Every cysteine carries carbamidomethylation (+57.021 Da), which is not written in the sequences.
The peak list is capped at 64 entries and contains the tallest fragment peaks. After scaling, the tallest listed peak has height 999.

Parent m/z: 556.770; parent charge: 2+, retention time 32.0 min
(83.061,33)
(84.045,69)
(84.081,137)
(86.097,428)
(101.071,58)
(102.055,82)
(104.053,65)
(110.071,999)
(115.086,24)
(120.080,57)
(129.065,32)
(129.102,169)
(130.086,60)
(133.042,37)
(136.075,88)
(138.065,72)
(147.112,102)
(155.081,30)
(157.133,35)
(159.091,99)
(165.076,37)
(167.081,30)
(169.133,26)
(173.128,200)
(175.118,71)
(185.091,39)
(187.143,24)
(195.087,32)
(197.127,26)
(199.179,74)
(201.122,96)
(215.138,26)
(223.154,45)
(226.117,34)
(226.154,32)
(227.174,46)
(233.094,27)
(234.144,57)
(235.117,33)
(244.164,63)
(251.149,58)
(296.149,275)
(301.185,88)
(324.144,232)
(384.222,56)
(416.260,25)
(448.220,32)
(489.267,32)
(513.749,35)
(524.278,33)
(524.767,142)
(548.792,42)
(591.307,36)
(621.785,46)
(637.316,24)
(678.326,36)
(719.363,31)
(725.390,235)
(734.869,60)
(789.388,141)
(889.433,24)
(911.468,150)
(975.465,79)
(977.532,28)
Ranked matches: {"HWGGNIM(ox)GPK": "secure, 99%"}
Monoisotopic mass: 1111.5233 Da; Backbone bonds with an ion: 6 of 9; Protein: 60S ribosomal protein L7a (RPL7A, A0A671W8S7); Position in protein: 236-245; Protein's organism: Sparus aurata
Fragment annotation:
84.08 imm(K-NH3)
86.10 imm(L/I)
104.05 imm(M)
110.07 imm(H)
129.10 y1-H2O
130.09 y1-NH3
147.11 y1
155.08 int. GP
159.09 imm(W)
226.15 y2-H2O
244.16 y2
296.15 a2
301.19 y3
324.14 b2
384.22 y4-CH4SO
448.22 y4
524.77 p-CH4SO++
725.39 y8-CH4SO
789.39 y8
911.47 y9-CH4SO
975.47 y9

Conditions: Sampled organism(s): Sparus aurata. Experimental condition: material: skin mucus; treatment: hypoxia. Proteins were digested with trypsin. What were the spectra measured on? Q Exactive.